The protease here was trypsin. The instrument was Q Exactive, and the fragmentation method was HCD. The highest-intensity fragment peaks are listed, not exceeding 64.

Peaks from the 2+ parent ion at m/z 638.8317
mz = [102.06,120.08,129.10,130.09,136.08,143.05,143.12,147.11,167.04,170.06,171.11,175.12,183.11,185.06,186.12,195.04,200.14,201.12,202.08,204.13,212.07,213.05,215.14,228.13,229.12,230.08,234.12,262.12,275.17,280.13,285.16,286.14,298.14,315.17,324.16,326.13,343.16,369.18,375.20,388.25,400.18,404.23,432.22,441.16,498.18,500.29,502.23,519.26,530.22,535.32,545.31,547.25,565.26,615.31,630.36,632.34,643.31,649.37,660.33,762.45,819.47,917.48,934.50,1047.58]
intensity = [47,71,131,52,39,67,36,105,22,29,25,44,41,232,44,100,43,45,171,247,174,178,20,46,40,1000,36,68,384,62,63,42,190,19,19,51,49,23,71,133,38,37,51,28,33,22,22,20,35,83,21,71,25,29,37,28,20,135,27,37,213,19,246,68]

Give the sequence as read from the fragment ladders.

Neutral precursor mass: 1275.649 Da, from m/z 638.8317 at charge 2+.

In the y series, reading runs from the C-terminus and begins at water plus a proton (19.018):
y1 147.11: +128.09 = K
y2 204.13: +57.02 = G
y3 275.17: +71.04 = A
y4 388.25: +113.08 = L/I
y5 535.32: +147.07 = F
y6 649.37: +114.05 = N
y7 762.45: +113.08 = L/I
y8 819.47: +57.02 = G
y9 934.50: +115.03 = D
y10 1047.58: +113.08 = L/I
From the last y ion to the whole peptide (MH+): 229.08 = a gap (could be D + N, in either order)

The b ions, taken from the N-terminus, build up from a proton (1.007):
b2 230.08: +229.07 = a gap (could be D + N, in either order)
b3 343.16: +113.08 = L/I

That gives <gap 229.07>LDGLNFLAGK; these steps do not settle the rest. Mass does not tell L from I, so L stands for either.

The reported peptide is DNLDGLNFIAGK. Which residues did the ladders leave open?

229.07 Da is DN, whose residues add up to 229.070.
Peptide mass: 1275.646 Da (calculated).

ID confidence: 99%
Fragment assignments: 120.08 immonium F; 129.10 y1-H2O; 130.09 y1-NH3; 143.12 internal GL-CO; 147.11 y1; 171.11 internal GL; 186.12 y2-H2O; 200.14 internal NL-CO; 201.12 internal LD-CO; 202.08 a2; 204.13 y2; 212.07 b2-H2O; 213.05 b2-NH3; 228.13 internal NL; 229.12 internal LD; 230.08 b2; 234.12 internal NF-CO; 262.12 internal NF; 275.17 y3; 285.16 internal GLN; 286.14 internal LDG; 315.17 a3; 326.13 b3-NH3; 343.16 b3; 375.20 internal LNF; 388.25 y4; 400.18 internal NLDG; 432.22 internal GLNF; 441.16 b4-NH3; 498.18 b5-NH3; 535.32 y5; 632.34 y6-NH3; 649.37 y6; 762.45 y7; 819.47 y8; 934.50 y9; 1047.58 y10